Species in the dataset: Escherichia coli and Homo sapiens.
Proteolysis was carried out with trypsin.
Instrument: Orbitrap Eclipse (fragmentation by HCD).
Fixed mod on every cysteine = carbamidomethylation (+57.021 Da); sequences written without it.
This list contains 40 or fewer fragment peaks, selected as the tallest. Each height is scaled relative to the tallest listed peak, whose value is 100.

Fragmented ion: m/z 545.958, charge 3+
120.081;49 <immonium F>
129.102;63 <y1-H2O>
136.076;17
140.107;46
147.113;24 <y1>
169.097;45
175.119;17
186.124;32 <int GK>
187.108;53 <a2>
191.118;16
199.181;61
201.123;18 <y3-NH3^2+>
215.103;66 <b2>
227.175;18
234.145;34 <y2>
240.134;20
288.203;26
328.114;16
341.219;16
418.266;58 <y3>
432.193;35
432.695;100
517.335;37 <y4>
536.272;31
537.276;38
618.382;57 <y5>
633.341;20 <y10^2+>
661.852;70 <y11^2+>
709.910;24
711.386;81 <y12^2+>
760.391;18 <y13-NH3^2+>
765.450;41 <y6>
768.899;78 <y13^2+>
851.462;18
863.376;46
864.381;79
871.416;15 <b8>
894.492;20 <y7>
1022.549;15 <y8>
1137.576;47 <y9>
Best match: VDVGKDQEFTVK(+56.03)SK
Estimated probability: 0.90
Competing matches: none found
PTMs: propionylation on K12 | Molecular formula: C72H118N18O25 | Monoisotopic mass: 1634.8516 Da | Intensity explained: 57% | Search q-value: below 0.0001 | Protein match: Filamin-A (FLNA, P21333) | Measured neutral mass: 1634.852 Da